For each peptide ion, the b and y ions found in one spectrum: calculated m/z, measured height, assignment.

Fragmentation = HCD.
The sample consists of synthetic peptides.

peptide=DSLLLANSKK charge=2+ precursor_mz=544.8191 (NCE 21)
Masse 147.113, Int. 0.10 "y1" | Masse 203.066, Int. 0.08 "b2"
Masse 316.150, Int. 0.55 "b3" | Masse 362.240, Int. 0.03 "y3"
Masse 387.248, Int. 0.04 "y7²⁺" | Masse 429.234, Int. 0.46 "b4"
Masse 443.790, Int. 0.39 "y8²⁺" | Masse 476.283, Int. 0.17 "y4"
Masse 487.306, Int. 0.25 "y9²⁺" | Masse 542.318, Int. 0.21 "b5"
Masse 547.320, Int. 0.69 "y5" | Masse 613.356, Int. 0.08 "b6"
Masse 660.404, Int. 1.00 "y6" | Masse 773.488, Int. 0.63 "y7"
Masse 814.430, Int. 0.03 "b8" | Masse 886.572, Int. 0.04 "y8"
Masse 942.525, Int. 0.09 "b9"

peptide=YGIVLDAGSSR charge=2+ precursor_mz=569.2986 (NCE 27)
Masse 175.119, Int. 0.01 "y1" | Masse 221.092, Int. 0.24 "b2"
Masse 262.151, Int. 0.01 "y2" | Masse 334.176, Int. 0.61 "b3"
Masse 349.183, Int. 0.03 "y3" | Masse 402.714, Int. 0.03 "y8²⁺"
Masse 406.204, Int. 0.15 "y4" | Masse 433.245, Int. 0.23 "b4"
Masse 459.256, Int. 0.05 "y9²⁺" | Masse 477.242, Int. 0.27 "y5"
Masse 546.329, Int. 0.06 "b5" | Masse 592.269, Int. 0.68 "y6"
Masse 661.356, Int. 0.02 "b6" | Masse 705.353, Int. 1.00 "y7"
Masse 732.393, Int. 0.01 "b7" | Masse 804.421, Int. 0.79 "y8"
Masse 917.505, Int. 0.06 "y9" | Masse 974.527, Int. 0.12 "y10"

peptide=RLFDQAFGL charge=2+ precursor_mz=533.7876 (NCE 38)
Masse 132.102, Int. 0.50 "y1" | Masse 189.123, Int. 0.60 "y2"
Masse 270.192, Int. 0.07 "b2" | Masse 330.677, Int. 0.03 "b5²⁺"
Masse 336.192, Int. 0.06 "y3" | Masse 366.195, Int. 0.02 "b6²⁺"
Masse 417.261, Int. 0.10 "b3" | Masse 532.288, Int. 1.00 "b4"
Masse 660.346, Int. 0.84 "b5" | Masse 731.383, Int. 0.90 "b6"
Masse 878.452, Int. 0.18 "b7" | Masse 935.473, Int. 0.17 "b8"

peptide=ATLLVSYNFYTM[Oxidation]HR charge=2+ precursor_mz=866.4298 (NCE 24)
Masse 173.092, Int. 0.04 "b2" | Masse 175.119, Int. 0.09 "y1"
Masse 286.176, Int. 0.19 "b3" | Masse 312.178, Int. 0.11 "y2"
Masse 399.260, Int. 0.60 "b4" | Masse 459.213, Int. 0.07 "y3"
Masse 498.329, Int. 0.25 "b5" | Masse 560.261, Int. 0.15 "y4"
Masse 574.253, Int. 0.03 "y8²⁺" | Masse 585.361, Int. 0.08 "b6"
Masse 617.769, Int. 0.14 "y9²⁺" | Masse 667.303, Int. 0.21 "y10²⁺"
Masse 723.324, Int. 0.22 "y5" | Masse 723.845, Int. 0.22 "y11²⁺"
Masse 780.387, Int. 0.12 "y12²⁺" | Masse 830.911, Int. 0.05 "y13²⁺"
Masse 862.467, Int. 0.03 "b8" | Masse 870.393, Int. 0.18 "y6"
Masse 984.436, Int. 0.33 "y7" | Masse 1009.535, Int. 0.04 "b9"
Masse 1147.499, Int. 0.28 "y8" | Masse 1234.531, Int. 1.00 "y9"
Masse 1333.599, Int. 0.40 "y10" | Masse 1446.683, Int. 0.07 "y11"
Masse 1557.741, Int. 0.03 "b13" | Masse 1559.767, Int. 0.02 "y12"

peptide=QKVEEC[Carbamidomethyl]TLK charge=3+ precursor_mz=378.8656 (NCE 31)
Masse 147.113, Int. 1.00 "y1" | Masse 260.197, Int. 0.56 "y2"
Masse 261.141, Int. 0.05 "y4²⁺" | Masse 356.229, Int. 0.04 "b3"
Masse 361.245, Int. 0.59 "y3" | Masse 521.275, Int. 0.53 "y4"
Masse 614.314, Int. 0.07 "b5" | Masse 650.318, Int. 0.28 "y5"
Masse 779.360, Int. 0.31 "y6" | Masse 878.429, Int. 0.16 "y7"